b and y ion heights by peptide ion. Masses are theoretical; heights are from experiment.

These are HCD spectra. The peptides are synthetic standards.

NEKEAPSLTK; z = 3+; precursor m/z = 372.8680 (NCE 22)
* 147.1128 64 y1+
* 181.1259 17 y3++
* 244.0928 54 b2+
* 248.1605 185 y2+
* 251.1188 30 b4++
* 273.1683 999 y5++
* 286.6374 122 b5++
* 308.6869 34 y6++
* 335.1638 77 b6++
* 361.2445 176 y3+
* 372.1878 71 b3+
* 378.6798 10 b7++
* 437.2556 134 y8++
* 448.2766 554 y4+
* 501.2303 169 b4+
* 501.7769 110 y9++
* 545.3293 623 y5+
* 572.2675 408 b5+
* 616.3665 55 y6+
* 745.4091 62 y7+
* 756.3522 17 b7+

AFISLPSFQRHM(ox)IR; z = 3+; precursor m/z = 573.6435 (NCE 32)
* 175.1190 73 y1+
* 219.1128 363 b2+
* 332.1969 51 b3+
* 419.2289 36 b4+
* 545.7823 34 y8++
* 572.2973 13 y4+
* 574.3166 13 b10++
* 594.3088 621 y9++
* 650.8508 161 y10++
* 694.3668 999 y11++
* 750.9088 669 y12++
* 824.4431 14 y13++

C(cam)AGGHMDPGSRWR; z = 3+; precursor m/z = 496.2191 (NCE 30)
* 175.1190 24 y1+
* 232.0750 22 b2+
* 289.0965 12 b3+
* 346.1180 3 b4+
* 361.1983 8 y2+
* 379.7065 999 y6++
* 437.2199 4 y7++
* 483.1769 20 b5+
* 502.7402 20 y8++
* 571.2697 27 y9++
* 599.7803 16 y10++
* 614.2173 11 b6+
* 628.2911 126 y11++
* 663.8096 32 y12++
* 729.2443 162 b7+
* 758.4056 65 y6+

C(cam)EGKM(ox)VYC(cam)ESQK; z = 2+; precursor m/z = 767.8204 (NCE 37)
* 147.1128 352 y1+
* 275.1714 195 y2+
* 290.0805 999 b2+
* 347.1020 441 b3+
* 362.2034 581 y3+
* 475.1969 163 b4+
* 491.2460 229 y4+
* 622.2324 111 b5+
* 623.2838 105 y10++
* 651.2767 500 y5+
* 721.3008 122 b6+
* 814.3400 659 y6+
* 884.3641 111 b7+
* 913.4084 438 y7+
* 1060.4438 109 y8+
* 1245.5602 86 y10+